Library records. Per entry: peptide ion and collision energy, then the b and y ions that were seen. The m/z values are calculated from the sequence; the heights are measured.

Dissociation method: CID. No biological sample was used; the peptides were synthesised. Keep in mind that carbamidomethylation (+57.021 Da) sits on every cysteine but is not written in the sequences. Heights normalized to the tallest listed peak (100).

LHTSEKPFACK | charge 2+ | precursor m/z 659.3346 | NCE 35
251.150[55] [b2] / 307.143[7] [y2] / 352.198[13] [b3] / 375.702[1] [y6++] / 378.181[4] [y3] / 397.214[1] [b7++] /
439.230[1] [b4] / 440.223[1] [y7++] / 483.739[1] [y8++] / 506.267[2] [b9++] / 525.249[3] [y4] / 534.263[16] [y9++] /
568.273[16] [b5] / 586.282[24] [b10++] / 602.793[41] [y10++] / 622.302[34] [y5] / 696.367[10] [b6] / 750.397[20] [y6] /
793.420[1] [b7] / 879.439[7] [y7] / 940.489[7] [b8] / 966.471[39] [y8] / 1011.526[10] [b9] / 1067.519[100] [y9] /
1171.556[6] [b10] / 1204.578[1] [y10]

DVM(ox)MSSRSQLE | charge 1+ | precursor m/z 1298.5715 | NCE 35
389.203[1] [y3] / 476.235[2] [y4] / 493.179[2] [b4] / 580.211[1] [b5] / 632.336[5] [y5] / 667.243[1] [b6] /
719.368[3] [y6] / 806.400[4] [y7] / 823.344[3] [b7] / 910.376[1] [b8] / 937.441[26] [y8] / 1038.434[27] [b9] /
1084.476[1] [y9] / 1151.518[100] [b10] / 1183.545[18] [y10]

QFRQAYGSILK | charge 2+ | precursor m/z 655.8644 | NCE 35
259.171[1] [y5++] / 260.197[32] [y2] / 276.134[3] [b2] / 340.703[1] [y6++] / 373.281[7] [y3] / 376.221[2] [y7++] /
426.212[3] [b7++] / 432.235[8] [b3] / 440.250[2] [y8++] / 469.728[24] [b8++] / 517.334[93] [y5] / 518.301[13] [y9++] /
526.270[15] [b9++] / 560.294[10] [b4] / 582.812[23] [b10++] / 591.835[12] [y10++] / 631.331[13] [b5] / 680.398[19] [y6] /
751.435[10] [y7] / 794.394[20] [b6] / 851.416[11] [b7] / 879.493[10] [y8] / 938.448[37] [b8] / 1035.595[12] [y9] /
1051.532[100] [b9] / 1164.616[91] [b10] / 1182.663[10] [y10]

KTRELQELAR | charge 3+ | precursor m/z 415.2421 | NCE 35
175.119[5] [y1] / 180.124[1] [y3++] / 230.150[1] [b2] / 244.645[1] [y4++] / 246.156[6] [y2] / 258.150[4] [b4++] /
308.674[1] [y5++] / 314.692[4] [b5++] / 359.240[12] [y3] / 365.216[2] [y6++] / 378.722[6] [b6++] / 386.251[2] [b3] /
429.738[2] [y7++] / 443.243[5] [b7++] / 488.283[21] [y4] / 499.785[5] [b8++] / 507.788[12] [y8++] / 515.294[2] [b4] /
535.304[3] [b9++] / 558.312[100] [y9++] / 616.341[4] [y5] / 628.378[3] [b5] / 729.425[1] [y6] / 756.436[1] [b6] /
858.468[1] [y7] / 885.479[1] [b7] / 998.563[1] [b8]

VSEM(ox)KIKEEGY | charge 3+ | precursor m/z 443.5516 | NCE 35
182.081[18] [y1] / 187.108[6] [b2] / 239.103[3] [y2] / 296.144[1] [b5++] / 313.145[1] [y5++] / 316.150[1] [b3] /
352.686[1] [b6++] / 368.145[1] [y3] / 369.687[2] [y6++] / 416.733[2] [b7++] / 463.186[1] [b4] / 481.255[3] [b8++] /
497.188[1] [y4] / 507.252[13] [y8++] / 545.776[5] [b9++] / 571.774[47] [y9++] / 574.287[43] [b10++] / 591.281[1] [b5] /
615.290[100] [y10++] / 625.283[4] [y5] / 704.365[1] [b6] / 738.367[1] [y6] / 832.460[1] [b7] / 866.462[1] [y7] /
961.502[1] [b8] / 1013.497[1] [y8]

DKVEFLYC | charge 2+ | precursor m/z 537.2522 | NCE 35
179.048[25] [y1] / 244.129[5] [b2] / 310.158[1] [b5++] / 342.112[92] [y2] / 343.198[19] [b3] / 448.232[2] [b7++] /
455.196[41] [y3] / 472.240[59] [b4] / 479.739[1] [y7++] / 602.264[63] [y4] / 619.309[43] [b5] / 731.307[17] [y5] /
732.393[100] [b6] / 830.375[16] [y6] / 895.456[67] [b7] / 958.470[1] [y7]

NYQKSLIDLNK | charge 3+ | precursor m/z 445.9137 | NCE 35
147.113[1] [y1] / 245.137[2] [y4++] / 261.156[4] [y2] / 267.637[1] [b4++] / 278.114[14] [b2] / 301.679[20] [y5++] /
311.153[2] [b5++] / 358.221[9] [y6++] / 367.695[14] [b6++] / 374.240[12] [y3] / 401.737[6] [y7++] / 406.172[4] [b3] /
424.237[17] [b7++] / 465.785[9] [y8++] / 481.751[5] [b8++] / 489.267[55] [y4] / 529.814[100] [y9++] / 534.267[2] [b4] /
538.293[1] [b9++] / 595.314[3] [b10++] / 602.351[45] [y5] / 611.346[26] [y10++] / 621.299[5] [b5] / 715.435[2] [y6] /
734.383[17] [b6] / 802.467[1] [y7] / 847.467[1] [b7] / 930.562[1] [y8] / 962.494[1] [b8] / 1058.620[1] [y9]

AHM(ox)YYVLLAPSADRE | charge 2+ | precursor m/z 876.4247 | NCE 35
304.162[4] [y2] / 356.139[5] [b3] / 419.188[2] [y3] / 490.226[3] [y4] / 504.255[1] [b8++] / 519.202[5] [b4] /
535.796[1] [y10++] / 577.258[2] [y5] / 588.299[2] [b10++] / 617.327[2] [y11++] / 667.334[3] [b12++] / 674.310[100] [y6] /
682.265[10] [b5] / 698.859[3] [y12++] / 745.348[78] [y7] / 772.377[5] [y13++] / 781.334[33] [b6] / 802.898[39] [b14++] /
840.906[10] [y14++] / 858.432[68] [y8] / 894.418[20] [b7] / 971.516[33] [y9] / 1007.502[45] [b8] / 1070.584[17] [y10] /
1078.539[60] [b9] / 1175.592[1] [b10] / 1233.647[11] [y11] / 1262.624[1] [b11] / 1333.661[1] [b12] / 1396.711[11] [y12] /
1448.688[1] [b13] / 1543.746[10] [y13]

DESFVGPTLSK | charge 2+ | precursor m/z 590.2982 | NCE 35
234.145[6] [y2] / 245.077[13] [b2] / 273.168[1] [y5++] / 332.109[8] [b3] / 347.229[3] [y3] / 351.213[1] [y7++] /
448.277[1] [y4] / 468.263[8] [y9++] / 479.177[10] [b4] / 545.329[19] [y5] / 578.246[58] [b5] / 602.351[100] [y6] /
635.267[10] [b6] / 701.419[49] [y7] / 732.320[1] [b7] / 833.368[3] [b8] / 848.488[14] [y8] / 935.520[31] [y9] /
946.452[13] [b9] / 1033.484[4] [b10]

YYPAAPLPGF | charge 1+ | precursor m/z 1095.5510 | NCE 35
320.160[20] [y3] / 327.134[1] [b2] / 424.187[1] [b3] / 433.245[1] [y4] / 495.224[1] [b4] / 530.297[51] [y5] /
566.261[16] [b5] / 601.334[16] [y6] / 663.314[4] [b6] / 672.372[1] [y7] / 769.424[100] [y8] / 776.398[76] [b7] /
873.451[2] [b8] / 930.472[9] [b9] / 932.488[2] [y9]

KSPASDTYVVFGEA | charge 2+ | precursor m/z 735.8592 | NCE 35
216.134[1] [b2] / 219.098[2] [y2] / 276.119[5] [y3] / 313.187[1] [b3] / 344.169[1] [b7++] / 384.224[2] [b4] /
423.187[26] [y4] / 425.701[1] [b8++] / 471.256[1] [b5] / 475.235[1] [b9++] / 522.256[17] [y5] / 524.769[5] [b10++] /
586.283[3] [b6] / 598.303[13] [b11++] / 621.324[7] [y6] / 626.814[15] [b12++] / 687.331[4] [b7] / 691.335[100] [b13++] /
784.388[2] [y7] / 850.394[8] [b8] / 885.435[2] [y8] / 949.463[32] [b9] / 1000.462[1] [y9] / 1048.531[71] [b10] /
1087.494[1] [y10] / 1158.531[1] [y11] / 1195.599[25] [b11] / 1252.621[8] [b12] / 1255.584[4] [y12] / 1342.616[1] [y13] /
1381.663[1] [b13]